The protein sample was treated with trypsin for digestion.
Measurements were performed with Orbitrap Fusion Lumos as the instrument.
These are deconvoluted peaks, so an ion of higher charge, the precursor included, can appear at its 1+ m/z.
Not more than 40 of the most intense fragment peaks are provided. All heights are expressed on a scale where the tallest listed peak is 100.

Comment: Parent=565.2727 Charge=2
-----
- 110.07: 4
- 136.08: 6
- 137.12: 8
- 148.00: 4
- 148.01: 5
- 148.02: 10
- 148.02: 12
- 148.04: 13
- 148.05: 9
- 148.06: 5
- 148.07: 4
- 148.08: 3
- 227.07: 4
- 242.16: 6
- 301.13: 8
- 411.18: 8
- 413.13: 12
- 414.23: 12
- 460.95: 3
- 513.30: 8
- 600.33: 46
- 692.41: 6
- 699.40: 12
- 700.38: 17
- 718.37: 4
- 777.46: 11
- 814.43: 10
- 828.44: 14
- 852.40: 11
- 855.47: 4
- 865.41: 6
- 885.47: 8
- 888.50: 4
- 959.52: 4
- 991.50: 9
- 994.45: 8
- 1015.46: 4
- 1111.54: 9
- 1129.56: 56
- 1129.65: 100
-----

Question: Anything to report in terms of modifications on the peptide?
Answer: Yes, the following: a heavy SILAC label on R10.

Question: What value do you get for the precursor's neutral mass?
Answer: Mass (neutral) 1128.531 Da, computed as (m/z − 1.00728) × 2.

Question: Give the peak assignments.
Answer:
- 414.23: y3+
- 513.30: y4+
- 600.33: y5+
- 699.40: y6+
- 814.43: y7+
- 885.47: y8+
- 227.07: b2-H2O+
- 413.13: b4-H2O+

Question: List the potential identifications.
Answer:
  EDADVSVTQR(+10.01), probability 0.99

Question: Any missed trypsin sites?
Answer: None.

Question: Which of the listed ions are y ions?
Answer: y3, y4, y5, y6, y7 and y8.